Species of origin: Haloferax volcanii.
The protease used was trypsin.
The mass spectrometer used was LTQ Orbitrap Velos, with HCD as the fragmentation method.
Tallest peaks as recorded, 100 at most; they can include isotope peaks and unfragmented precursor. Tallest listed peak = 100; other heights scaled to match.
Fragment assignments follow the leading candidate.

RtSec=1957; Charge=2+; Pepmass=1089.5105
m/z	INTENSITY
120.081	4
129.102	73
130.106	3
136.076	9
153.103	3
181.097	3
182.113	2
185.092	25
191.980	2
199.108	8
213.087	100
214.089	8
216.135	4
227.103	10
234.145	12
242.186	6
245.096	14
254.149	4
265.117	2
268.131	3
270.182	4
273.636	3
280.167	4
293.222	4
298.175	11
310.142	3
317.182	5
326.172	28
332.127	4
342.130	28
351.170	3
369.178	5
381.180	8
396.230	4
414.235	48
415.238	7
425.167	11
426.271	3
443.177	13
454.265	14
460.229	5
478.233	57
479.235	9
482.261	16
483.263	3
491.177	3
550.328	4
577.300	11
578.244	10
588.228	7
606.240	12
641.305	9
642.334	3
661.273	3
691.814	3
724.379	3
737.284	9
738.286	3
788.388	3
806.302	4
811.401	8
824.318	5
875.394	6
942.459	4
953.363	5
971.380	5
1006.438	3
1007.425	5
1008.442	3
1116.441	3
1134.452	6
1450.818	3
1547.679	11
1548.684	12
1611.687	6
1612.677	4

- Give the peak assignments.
  y2 +SK (234.145), y3 +M(ox) (381.180), y4 +P (478.233), y7 +SFY (875.394), y8 +M (1006.438), b2 +LK (242.186), b4 +PD (454.265), y1-18 (129.102), y2-18 (216.135), y3-64 (317.182), y4-64 (414.235), y5-64 (577.300), y7-64 (811.401), y13-64 (1547.679), b5-17 (550.328), a4 (426.271), internal PDI (326.172), internal PM(ox)S (332.127), internal PED (342.130), internal PEDT (443.177), internal PEDTY (606.240), internal PEDTYM (737.284), immonium F (120.081), immonium Y (136.076), y1-18 iso1 (130.106), y4-64 iso1 (415.238), y4 iso1 (479.235), internal PEDTYM iso1 (738.286), y13-64 iso1 (1548.684)

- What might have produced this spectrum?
  1. LKPDIPEDTYMSFYPM(ox)SK (99%)

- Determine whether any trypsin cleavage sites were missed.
  Zero missed sites.

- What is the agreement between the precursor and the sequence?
  +0.2 ppm, based on a calculated m/z of 1089.5103.